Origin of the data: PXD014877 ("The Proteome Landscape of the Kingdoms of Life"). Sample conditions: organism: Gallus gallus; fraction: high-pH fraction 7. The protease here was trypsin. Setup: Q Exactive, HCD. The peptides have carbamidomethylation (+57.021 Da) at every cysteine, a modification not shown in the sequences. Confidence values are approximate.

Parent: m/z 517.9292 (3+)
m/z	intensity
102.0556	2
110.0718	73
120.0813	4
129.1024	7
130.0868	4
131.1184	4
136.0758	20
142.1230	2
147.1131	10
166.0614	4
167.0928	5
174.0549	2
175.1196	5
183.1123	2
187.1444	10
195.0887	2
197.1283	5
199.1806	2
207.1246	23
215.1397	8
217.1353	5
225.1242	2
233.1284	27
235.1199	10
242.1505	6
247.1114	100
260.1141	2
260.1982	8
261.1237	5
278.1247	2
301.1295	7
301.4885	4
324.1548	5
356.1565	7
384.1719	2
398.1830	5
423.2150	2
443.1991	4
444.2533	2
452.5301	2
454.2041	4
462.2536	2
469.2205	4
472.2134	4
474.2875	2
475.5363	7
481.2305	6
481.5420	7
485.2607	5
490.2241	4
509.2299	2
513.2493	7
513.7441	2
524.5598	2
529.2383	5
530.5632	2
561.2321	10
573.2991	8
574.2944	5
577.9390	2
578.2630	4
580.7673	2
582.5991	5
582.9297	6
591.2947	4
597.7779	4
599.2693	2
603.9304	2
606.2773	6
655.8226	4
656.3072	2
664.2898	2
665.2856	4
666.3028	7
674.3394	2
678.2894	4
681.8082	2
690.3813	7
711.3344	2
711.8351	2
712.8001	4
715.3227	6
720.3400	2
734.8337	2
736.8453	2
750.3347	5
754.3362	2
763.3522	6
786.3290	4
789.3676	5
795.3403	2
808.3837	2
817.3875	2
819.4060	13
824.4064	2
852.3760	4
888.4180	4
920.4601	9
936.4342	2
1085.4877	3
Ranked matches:
1) IQVWHAEHSGM(+15.99)LK (99%)
Modified residues: oxidation on M11
Formula: C69H106N20O19S
Calculated mass: 1550.7664 Da
Precursor error: -0.4 ppm
Share of listed intensity explained: 23%
Protein match: Ezrin (EZR, A0A8V0XUZ3)
Residues: 205-217
Order taken from the database: I1-Q2, E7-M11
Interpreted peaks:
y1	147.11
y2	260.20
y7	817.39
y8	888.42
y9++	513.25
y10++	606.28
y11++	655.82
b2	242.15
y1-H2O	129.10
y1-NH3	130.09
y10-NH3++	597.78
y12-NH3++	711.33
b2-NH3	225.12
int VWH	423.22
immonium E	102.06
immonium H	110.07
y12-NH3++ 13C	711.84